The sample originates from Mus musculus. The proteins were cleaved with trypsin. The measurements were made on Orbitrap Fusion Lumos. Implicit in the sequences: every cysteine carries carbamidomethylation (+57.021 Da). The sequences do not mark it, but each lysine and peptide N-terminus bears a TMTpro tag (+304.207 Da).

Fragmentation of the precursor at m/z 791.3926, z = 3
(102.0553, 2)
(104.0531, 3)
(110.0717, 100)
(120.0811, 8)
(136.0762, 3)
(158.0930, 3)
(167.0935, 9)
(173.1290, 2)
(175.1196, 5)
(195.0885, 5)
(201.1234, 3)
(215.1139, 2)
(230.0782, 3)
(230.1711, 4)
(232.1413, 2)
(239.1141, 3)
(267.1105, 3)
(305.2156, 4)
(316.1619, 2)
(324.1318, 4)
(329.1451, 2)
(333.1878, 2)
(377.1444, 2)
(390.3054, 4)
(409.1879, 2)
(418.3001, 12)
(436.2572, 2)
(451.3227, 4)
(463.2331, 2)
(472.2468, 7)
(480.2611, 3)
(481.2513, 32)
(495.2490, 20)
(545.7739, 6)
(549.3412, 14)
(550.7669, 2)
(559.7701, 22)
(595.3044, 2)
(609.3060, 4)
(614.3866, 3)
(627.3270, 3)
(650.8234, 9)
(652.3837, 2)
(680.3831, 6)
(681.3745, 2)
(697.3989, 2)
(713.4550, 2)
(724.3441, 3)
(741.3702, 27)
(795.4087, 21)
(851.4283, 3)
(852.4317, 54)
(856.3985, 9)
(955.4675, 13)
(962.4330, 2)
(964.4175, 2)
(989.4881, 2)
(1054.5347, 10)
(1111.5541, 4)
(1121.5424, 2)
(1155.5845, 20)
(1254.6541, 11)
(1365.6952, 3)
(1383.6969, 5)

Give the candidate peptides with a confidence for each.
LMMDGHEVTVVDNFFTGR
Match confidence: 0.90

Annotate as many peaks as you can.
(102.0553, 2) [imm. E]
(104.0531, 3) [imm. M]
(110.0717, 100) [imm. H]
(120.0811, 8) [imm. F]
(136.0762, 3) [none]
(158.0930, 3) [y1-NH3]
(167.0935, 9) [internal GH-CO]
(173.1290, 2) [internal VT-CO]
(175.1196, 5) [y1]
(195.0885, 5) [internal GH]
(201.1234, 3) [internal VT]
(215.1139, 2) [y2-NH3]
(230.0782, 3) [internal DN]
(230.1711, 4) [none]
(232.1413, 2) [y2]
(239.1141, 3) [internal HE-CO]
(267.1105, 3) [internal HE]
(305.2156, 4) [intact tag]
(316.1619, 2) [y3-NH3]
(324.1318, 4) [internal GHE]
(329.1451, 2) [internal VDN]
(333.1878, 2) [y3]
(377.1444, 2) [internal DNF]
(390.3054, 4) [a1]
(409.1879, 2) [internal NFF]
(418.3001, 12) [b1]
(436.2572, 2) [none]
(451.3227, 4) [none]
(463.2331, 2) [y4-NH3]
(472.2468, 7) [none]
(480.2611, 3) [y4]
(481.2513, 32) [none]
(495.2490, 20) [b6++]
(545.7739, 6) [none]
(549.3412, 14) [b2]
(550.7669, 2) [b7-H2O++]
(559.7701, 22) [b7++]
(595.3044, 2) [none]
(609.3060, 4) [b8++]
(614.3866, 3) [none]
(627.3270, 3) [y5]
(650.8234, 9) [b9-H2O++]
(652.3837, 2) [a3]
(680.3831, 6) [b3]
(681.3745, 2) [none]
(697.3989, 2) [none]
(713.4550, 2) [none]
(724.3441, 3) [y6-NH3]
(741.3702, 27) [y6]
(795.4087, 21) [b4]
(851.4283, 3) [none]
(852.4317, 54) [b5]
(856.3985, 9) [y7]
(955.4675, 13) [y8]
(962.4330, 2) [none]
(964.4175, 2) [none]
(989.4881, 2) [b6]
(1054.5347, 10) [y9]
(1111.5541, 4) [none]
(1121.5424, 2) [none]
(1155.5845, 20) [y10]
(1254.6541, 11) [y11]
(1365.6952, 3) [y12-H2O]
(1383.6969, 5) [y12]

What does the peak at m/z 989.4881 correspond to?
m/z 989.4881 is labelled b6, which refers to the first 6 residues (LMMDGH), charge 1+.

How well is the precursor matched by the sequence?
The computed m/z is 791.3948; the error is therefore -2.8 ppm.